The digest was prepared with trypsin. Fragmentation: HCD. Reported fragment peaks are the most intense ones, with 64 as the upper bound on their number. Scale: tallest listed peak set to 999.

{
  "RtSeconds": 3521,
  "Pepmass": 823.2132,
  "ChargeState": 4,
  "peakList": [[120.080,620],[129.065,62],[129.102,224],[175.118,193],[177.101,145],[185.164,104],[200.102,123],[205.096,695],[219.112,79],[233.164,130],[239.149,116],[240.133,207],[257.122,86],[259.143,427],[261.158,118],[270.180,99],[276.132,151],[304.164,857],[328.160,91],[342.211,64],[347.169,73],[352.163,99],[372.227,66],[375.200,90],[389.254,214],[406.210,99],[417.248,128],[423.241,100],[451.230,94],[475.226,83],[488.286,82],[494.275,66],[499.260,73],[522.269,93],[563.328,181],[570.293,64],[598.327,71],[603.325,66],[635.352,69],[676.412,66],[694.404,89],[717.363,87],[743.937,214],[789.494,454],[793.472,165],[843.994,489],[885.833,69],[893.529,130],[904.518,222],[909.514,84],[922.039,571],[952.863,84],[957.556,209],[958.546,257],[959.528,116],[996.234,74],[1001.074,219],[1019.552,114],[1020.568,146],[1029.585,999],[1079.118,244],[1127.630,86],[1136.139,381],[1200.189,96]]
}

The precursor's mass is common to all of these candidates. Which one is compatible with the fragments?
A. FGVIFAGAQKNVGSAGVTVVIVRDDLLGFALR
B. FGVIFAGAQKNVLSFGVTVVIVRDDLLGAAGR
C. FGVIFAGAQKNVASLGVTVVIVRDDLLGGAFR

A fits best. In terms of matched b and y ions, the counts are 24 for A, 14 for B and 14 for C.

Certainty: 0.99
Marked peaks: 175.118: y1; 563.328: y5; 676.412: y6; 789.494: y7; 904.518: y8; 694.404: y12 2+; 743.937: y13 2+; 793.472: y14 2+; 843.994: y15 2+; 893.529: y16 2+; 922.039: y17 2+; 957.556: y18 2+; 1001.074: y19 2+; 1029.585: y20 2+; 1079.118: y21 2+; 1200.189: y23 2+; 885.833: y26 3+; 909.514: y27 3+; 996.234: y29 3+; 205.096: b2; 304.164: b3; 417.248: b4; 635.352: b6; 1136.139: b23 2+; 342.211: y3-NH3; 1127.630: b23-NH3 2+; 177.101: a2; 389.254: a4; 129.065: AG internal; 200.102: AQ internal; 219.112: FA internal; 233.164: IF-CO internal; 257.122: GAQ internal; 261.158: IF internal; 270.180: GVI internal; 276.132: FAG internal; 328.160: AGAQ internal; 347.169: FAGA internal; 120.080: immonium F